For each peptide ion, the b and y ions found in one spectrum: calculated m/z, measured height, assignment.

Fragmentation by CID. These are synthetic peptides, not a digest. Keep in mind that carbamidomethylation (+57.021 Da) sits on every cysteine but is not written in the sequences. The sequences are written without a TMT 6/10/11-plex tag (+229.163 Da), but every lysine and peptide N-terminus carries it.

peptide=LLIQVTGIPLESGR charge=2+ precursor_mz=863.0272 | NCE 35
319.172	16	y3
343.254	45	b1
448.215	3	y4
456.338	69	b2
561.299	2	y5
569.422	66	b3
658.352	97	y6
697.481	80	b4
771.436	10	y7
796.549	61	b5
828.457	54	y8
897.597	30	b6
929.505	97	y9
954.619	49	b7
1028.573	57	y10
1067.703	100	b8
1156.632	97	y11
1164.755	1	b9
1269.716	79	y12
1277.839	3	b10
1382.800	60	y13
1406.882	13	b11
1493.914	1	b12
1550.936	3	b13

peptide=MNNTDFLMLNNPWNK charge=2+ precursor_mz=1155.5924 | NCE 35
361.211	2	b1
376.276	12	y1
475.254	6	b2
490.319	13	y2
557.814	1	y7^2
589.297	6	b3
676.398	6	y3
690.344	7	b4
753.410	1	y10^2
773.451	70	y4
805.371	100	b5
810.924	1	y11^2
861.448	2	y12^2
887.494	28	y5
952.440	34	b6
975.491	1	y14^2
1001.537	37	y6
1065.524	52	b7
1114.621	37	y7
1196.564	37	b8
1245.661	29	y8
1309.648	28	b9
1358.745	14	y9
1423.691	24	b10
1505.814	47	y10
1537.734	43	b11
1620.841	8	y11
1634.787	1	b12
1721.888	4	y12
1820.866	4	b13
1835.931	2	y13
1934.909	8	b14
1949.974	4	y14

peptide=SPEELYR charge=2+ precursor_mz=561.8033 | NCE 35
175.119	19	y1
317.202	42	b1
338.182	11	y2
403.706	3	y6^2
414.255	4	b2
451.266	78	y3
543.298	75	b3
580.309	56	y4
672.340	100	b4
709.352	3	y5
785.424	93	b5
806.404	93	y6
948.488	54	b6

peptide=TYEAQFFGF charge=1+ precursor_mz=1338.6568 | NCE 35
494.281	6	b2
623.324	28	b3
694.361	25	b4
822.419	72	b5
969.488	90	b6
1008.446	2	y8
1116.556	100	b7
1173.578	50	b8

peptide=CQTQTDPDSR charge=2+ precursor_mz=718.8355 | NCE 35
262.151	44	y2
474.231	60	y4
518.259	2	b2
619.307	2	b3
690.305	2	y6
747.366	2	b4
848.413	1	b5
919.412	2	y8
963.440	100	b6
1175.520	23	b8

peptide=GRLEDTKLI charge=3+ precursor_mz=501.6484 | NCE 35
222.150	5	b2^2
245.186	2	y2
278.692	2	b3^2
287.192	2	b1
343.213	17	b4^2
352.249	9	y4^2
400.727	100	b5^2
409.763	4	y5^2
443.293	3	b2
451.251	4	b6^2
530.826	1	y7^2
556.377	2	b3
602.444	6	y3
608.877	9	y8^2
629.880	3	b7^2
685.419	3	b4
686.422	4	b8^2
703.492	36	y4
800.446	5	b5
818.518	6	y5

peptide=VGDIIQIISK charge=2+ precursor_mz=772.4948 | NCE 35
329.239	9	b1
376.276	17	y1
386.260	5	b2
463.308	28	y2
501.287	100	b3
576.392	34	y3
614.371	26	b4
689.476	24	y4
727.455	28	b5
817.534	20	y5
855.514	32	b6
930.619	27	y6
968.598	27	b7
1043.703	66	y7
1081.682	16	b8
1158.729	4	y8
1168.714	9	b9
1215.751	18	y9

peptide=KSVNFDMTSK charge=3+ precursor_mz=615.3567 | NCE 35
294.218	3	b1^2
337.734	8	b2^2
376.276	17	y1
387.268	13	b3^2
444.289	23	b4^2
463.308	21	y2
479.249	2	y6^2
517.824	16	b5^2
536.271	1	y7^2
564.355	30	y3
575.337	100	b6^2
585.805	2	y8^2
587.428	9	b1
629.321	1	y9^2
640.857	26	b7^2
674.460	2	b2
691.381	19	b8^2
695.396	50	y4
734.897	7	b9^2
773.529	2	b3
810.423	15	y5
887.571	2	b4
957.491	6	y6
1071.534	8	y7
1149.667	3	b6
1170.603	1	y8
1257.635	1	y9

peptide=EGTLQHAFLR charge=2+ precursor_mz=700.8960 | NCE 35
288.203	5	y2
322.187	1	y5^2
359.213	32	b1
416.234	15	b2
435.271	11	y3
448.245	44	b6^2
483.764	100	b7^2
506.309	19	y4
517.282	27	b3
521.793	3	y9^2
557.298	64	b8^2
613.840	26	b9^2
630.366	21	b4
643.367	31	y5
758.425	76	b5
771.426	21	y6
884.510	23	y7
895.484	28	b6
966.521	29	b7
985.558	15	y8
1042.579	74	y9
1113.589	27	b8
1226.673	35	b9

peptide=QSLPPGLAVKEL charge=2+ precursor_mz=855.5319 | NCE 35
358.229	12	b1
445.261	25	b2
528.337	5	y8^2
558.345	48	b3
576.863	9	y9^2
618.402	6	y3
655.398	3	b4
717.471	4	y4
725.463	11	b10^2
788.508	5	y5
789.985	16	b11^2
809.472	1	b6
901.592	1	y6
922.556	2	b7
958.613	8	y7
993.593	3	b8
1055.666	9	y8
1092.661	3	b9
1152.719	100	y9
1265.803	5	y10
1352.835	9	y11